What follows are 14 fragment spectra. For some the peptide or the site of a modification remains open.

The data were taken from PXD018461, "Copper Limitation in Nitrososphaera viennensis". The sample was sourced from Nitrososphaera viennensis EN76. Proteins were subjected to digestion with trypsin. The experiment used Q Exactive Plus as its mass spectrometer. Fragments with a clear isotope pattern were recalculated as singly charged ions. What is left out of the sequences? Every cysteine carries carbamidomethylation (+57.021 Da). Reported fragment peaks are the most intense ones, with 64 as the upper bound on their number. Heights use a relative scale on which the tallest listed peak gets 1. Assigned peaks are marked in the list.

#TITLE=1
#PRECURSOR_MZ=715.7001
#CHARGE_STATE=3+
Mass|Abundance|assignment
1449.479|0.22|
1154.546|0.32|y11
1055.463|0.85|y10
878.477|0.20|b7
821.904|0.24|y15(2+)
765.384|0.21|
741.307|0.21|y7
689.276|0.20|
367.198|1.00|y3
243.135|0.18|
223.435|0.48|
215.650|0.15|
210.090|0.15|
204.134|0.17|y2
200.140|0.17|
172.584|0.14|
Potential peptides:
1. KFNIFDILVGEKGDSDYGK: good
Matched intensity: 61%
Protein's organism: Nitrososphaera viennensis
Observed mass: 2144.078 Da

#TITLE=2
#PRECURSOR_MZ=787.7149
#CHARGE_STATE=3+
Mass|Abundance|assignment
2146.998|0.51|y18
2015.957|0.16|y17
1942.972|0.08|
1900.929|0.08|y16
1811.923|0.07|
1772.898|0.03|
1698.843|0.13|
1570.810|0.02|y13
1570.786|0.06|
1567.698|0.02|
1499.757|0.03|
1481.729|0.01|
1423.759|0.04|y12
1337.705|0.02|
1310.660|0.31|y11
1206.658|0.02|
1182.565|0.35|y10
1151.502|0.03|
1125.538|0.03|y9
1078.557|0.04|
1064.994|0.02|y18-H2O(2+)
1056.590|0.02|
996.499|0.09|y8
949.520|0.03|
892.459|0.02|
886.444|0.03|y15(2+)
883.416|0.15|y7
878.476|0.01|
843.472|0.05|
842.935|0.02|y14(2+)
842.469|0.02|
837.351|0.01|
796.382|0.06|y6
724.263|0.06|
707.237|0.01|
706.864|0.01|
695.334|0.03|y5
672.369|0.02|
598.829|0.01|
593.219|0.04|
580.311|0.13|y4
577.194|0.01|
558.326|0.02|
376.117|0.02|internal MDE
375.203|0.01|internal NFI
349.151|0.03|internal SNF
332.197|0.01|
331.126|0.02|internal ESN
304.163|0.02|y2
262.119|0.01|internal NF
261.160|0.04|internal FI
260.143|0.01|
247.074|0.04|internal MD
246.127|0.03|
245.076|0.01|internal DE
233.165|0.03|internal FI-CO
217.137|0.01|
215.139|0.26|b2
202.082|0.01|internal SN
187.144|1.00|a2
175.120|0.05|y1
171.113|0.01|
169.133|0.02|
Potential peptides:
1. TIMDESNFIKGEISTDYLER: firm
Matched intensity: 78%
Protein's organism: Nitrososphaera viennensis
Observed mass: 2360.123 Da

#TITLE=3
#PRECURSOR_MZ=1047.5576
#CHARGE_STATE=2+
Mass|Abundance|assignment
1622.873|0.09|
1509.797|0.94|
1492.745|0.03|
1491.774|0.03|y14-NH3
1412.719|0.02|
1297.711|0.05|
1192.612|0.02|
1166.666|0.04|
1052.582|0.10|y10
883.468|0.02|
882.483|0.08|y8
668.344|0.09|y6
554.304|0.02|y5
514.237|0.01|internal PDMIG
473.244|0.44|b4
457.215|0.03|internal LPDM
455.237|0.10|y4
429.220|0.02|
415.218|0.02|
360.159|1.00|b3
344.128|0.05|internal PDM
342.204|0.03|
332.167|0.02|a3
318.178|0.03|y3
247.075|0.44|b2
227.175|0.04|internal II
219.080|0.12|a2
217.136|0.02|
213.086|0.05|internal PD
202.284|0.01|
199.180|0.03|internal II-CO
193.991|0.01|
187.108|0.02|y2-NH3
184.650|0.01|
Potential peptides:
1. DMIILPDMIGLTINVHNGK: firm
Matched intensity: 67%
Protein's organism: Nitrososphaera viennensis
Observed mass: 2093.101 Da

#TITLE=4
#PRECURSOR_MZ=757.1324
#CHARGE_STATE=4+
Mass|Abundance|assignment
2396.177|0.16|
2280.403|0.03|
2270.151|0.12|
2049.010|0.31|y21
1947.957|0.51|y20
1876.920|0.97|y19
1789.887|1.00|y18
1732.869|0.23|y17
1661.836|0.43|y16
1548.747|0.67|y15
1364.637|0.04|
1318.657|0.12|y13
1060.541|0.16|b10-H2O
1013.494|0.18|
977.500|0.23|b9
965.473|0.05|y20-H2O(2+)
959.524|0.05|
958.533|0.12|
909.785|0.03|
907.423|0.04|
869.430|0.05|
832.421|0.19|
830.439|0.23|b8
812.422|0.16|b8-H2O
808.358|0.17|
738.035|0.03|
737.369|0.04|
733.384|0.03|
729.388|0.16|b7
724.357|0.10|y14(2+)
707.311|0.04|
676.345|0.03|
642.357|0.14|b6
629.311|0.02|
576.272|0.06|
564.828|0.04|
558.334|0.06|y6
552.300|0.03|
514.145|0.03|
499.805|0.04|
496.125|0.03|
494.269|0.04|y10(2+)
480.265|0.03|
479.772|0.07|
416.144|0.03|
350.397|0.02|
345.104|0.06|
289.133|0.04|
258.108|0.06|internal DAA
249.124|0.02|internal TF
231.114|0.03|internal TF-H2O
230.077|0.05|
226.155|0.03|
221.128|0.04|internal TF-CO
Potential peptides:
1. AVRDTVSTFTASGAITEMAEASRDAAVAAR: good
Matched intensity: 75%
Protein's organism: Nitrososphaera viennensis
Observed mass: 3024.500 Da

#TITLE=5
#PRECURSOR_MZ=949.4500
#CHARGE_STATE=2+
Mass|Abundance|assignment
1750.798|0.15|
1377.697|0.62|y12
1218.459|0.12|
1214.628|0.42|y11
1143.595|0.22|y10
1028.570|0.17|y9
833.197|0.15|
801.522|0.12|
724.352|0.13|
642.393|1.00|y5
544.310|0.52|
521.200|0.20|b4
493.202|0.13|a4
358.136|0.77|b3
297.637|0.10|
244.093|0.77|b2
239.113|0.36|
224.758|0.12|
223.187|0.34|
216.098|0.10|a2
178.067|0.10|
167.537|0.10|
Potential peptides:
1. NENYYADSEGLPELRK: good
Matched intensity: 66%
Protein's organism: Nitrososphaera viennensis
Observed mass: 1896.885 Da

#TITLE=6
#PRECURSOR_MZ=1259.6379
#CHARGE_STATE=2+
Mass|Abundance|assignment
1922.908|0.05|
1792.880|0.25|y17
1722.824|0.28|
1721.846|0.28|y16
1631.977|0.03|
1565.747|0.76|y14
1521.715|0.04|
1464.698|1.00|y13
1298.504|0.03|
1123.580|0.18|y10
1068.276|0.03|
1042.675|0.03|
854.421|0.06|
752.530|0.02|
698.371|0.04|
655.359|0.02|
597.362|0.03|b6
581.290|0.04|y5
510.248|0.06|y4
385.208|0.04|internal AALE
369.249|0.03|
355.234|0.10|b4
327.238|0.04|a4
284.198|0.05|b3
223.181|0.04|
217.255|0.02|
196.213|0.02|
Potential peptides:
1. LVAALEEAGVTPEDGLVCLAGFMR: good
Matched intensity: 79%
Protein's organism: Nitrososphaera viennensis
Observed mass: 2517.261 Da

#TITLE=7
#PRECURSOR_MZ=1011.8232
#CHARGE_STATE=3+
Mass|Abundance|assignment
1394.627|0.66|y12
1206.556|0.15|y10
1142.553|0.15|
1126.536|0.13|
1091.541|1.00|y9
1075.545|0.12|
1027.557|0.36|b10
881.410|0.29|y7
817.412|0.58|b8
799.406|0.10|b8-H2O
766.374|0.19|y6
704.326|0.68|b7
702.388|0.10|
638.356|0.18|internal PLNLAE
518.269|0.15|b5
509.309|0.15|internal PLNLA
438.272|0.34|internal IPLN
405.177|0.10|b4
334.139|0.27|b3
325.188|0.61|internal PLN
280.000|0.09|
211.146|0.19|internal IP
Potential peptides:
1. FADALDAIPLNLAENAGMDPIDTM[Oxidation]TELR: good
Matched intensity: 91%
Protein's organism: Nitrososphaera viennensis
Observed mass: 3032.448 Da

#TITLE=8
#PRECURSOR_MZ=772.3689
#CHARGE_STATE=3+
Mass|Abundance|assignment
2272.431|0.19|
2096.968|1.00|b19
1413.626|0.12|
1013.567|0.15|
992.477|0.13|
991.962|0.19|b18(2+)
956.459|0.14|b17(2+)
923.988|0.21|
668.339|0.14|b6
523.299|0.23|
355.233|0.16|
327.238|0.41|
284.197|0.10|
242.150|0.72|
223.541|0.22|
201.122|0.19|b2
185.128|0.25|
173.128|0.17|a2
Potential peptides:
1. SIDSHKDIEEAAREMQAANIS: good
Matched intensity: 39%
Protein's organism: Nitrososphaera viennensis
Observed mass: 2314.085 Da

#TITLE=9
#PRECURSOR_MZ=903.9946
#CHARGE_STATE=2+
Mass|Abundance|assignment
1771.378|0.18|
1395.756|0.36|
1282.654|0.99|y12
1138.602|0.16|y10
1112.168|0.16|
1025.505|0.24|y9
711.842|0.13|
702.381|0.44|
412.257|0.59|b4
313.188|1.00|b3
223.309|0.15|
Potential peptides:
1. AIQVLGSIAHDVRGNEK: good
Matched intensity: 68%
Protein's organism: Nitrososphaera viennensis
Observed mass: 1805.975 Da

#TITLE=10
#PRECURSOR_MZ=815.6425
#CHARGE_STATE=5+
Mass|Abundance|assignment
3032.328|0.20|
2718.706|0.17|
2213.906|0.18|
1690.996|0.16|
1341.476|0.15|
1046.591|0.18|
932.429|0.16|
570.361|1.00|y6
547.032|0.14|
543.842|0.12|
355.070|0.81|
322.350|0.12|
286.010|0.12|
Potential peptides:
1. TSIAHAIAEQHGILWQNIYSGIFRDLDEVLIPAGVVK: tentative
Observed mass: 4073.176 Da

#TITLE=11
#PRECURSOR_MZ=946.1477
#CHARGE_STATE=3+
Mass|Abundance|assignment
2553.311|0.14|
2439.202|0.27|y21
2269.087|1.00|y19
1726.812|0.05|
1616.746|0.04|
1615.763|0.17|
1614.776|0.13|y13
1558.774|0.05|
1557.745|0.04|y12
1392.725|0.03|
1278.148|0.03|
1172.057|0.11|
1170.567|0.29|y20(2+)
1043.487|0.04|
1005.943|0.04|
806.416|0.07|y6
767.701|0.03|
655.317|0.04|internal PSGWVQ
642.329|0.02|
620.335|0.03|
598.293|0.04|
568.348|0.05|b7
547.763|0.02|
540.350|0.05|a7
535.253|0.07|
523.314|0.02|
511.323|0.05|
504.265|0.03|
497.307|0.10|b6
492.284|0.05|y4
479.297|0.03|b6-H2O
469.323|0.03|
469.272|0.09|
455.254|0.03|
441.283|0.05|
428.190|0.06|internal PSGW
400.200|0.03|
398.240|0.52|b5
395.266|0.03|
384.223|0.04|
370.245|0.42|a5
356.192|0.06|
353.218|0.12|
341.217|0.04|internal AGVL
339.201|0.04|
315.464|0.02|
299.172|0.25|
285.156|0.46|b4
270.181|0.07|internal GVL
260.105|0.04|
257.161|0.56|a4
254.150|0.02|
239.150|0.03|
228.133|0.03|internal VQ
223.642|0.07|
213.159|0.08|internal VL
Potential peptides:
1. GAGVLVAPSGWVQGPMKEEHWQTMLK: good
Matched intensity: 69%
Protein's organism: Nitrososphaera viennensis
Observed mass: 2835.421 Da

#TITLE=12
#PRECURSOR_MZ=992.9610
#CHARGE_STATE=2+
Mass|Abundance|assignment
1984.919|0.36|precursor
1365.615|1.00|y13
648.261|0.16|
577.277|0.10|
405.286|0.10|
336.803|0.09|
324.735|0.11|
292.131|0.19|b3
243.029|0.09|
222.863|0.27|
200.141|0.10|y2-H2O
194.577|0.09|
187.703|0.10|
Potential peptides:
1. GYAEAKPELDTDGYDAAAK: tentative
Observed mass: 1983.907 Da

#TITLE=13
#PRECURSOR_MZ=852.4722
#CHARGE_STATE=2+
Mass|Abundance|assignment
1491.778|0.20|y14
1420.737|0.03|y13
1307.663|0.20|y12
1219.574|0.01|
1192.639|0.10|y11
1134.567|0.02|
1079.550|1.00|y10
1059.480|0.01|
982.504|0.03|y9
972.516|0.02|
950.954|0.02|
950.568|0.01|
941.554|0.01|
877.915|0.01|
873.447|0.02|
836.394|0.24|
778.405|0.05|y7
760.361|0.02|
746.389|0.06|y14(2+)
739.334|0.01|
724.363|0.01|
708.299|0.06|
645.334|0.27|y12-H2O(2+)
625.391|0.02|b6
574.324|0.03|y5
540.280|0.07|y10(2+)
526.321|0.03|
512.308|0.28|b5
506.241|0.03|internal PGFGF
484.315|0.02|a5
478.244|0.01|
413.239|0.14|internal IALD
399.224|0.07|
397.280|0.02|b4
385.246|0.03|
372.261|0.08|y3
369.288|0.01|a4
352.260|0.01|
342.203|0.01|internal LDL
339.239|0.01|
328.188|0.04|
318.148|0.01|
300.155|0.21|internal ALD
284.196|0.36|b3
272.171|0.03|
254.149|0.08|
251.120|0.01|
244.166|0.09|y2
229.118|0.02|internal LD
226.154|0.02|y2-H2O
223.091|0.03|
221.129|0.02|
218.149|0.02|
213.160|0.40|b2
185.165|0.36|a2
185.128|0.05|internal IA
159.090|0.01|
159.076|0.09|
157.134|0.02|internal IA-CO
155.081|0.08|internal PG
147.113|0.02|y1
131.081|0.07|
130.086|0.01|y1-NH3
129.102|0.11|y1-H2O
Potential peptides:
1. VIALDLPGFGFSDKPK: firm
Matched intensity: 81%
Protein's organism: Nitrososphaera viennensis
Observed mass: 1702.930 Da

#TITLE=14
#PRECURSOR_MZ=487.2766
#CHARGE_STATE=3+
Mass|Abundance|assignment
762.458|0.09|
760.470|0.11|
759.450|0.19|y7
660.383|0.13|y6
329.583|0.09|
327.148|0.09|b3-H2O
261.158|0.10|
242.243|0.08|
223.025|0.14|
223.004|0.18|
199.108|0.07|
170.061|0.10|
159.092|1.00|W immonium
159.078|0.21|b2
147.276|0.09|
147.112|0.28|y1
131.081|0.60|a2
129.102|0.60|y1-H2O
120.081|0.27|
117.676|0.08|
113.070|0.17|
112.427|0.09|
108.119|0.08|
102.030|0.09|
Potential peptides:
1. GTWLDKVADTLIK: good
Matched intensity: 63%
Protein's organism: Nitrososphaera viennensis
Observed mass: 1458.808 Da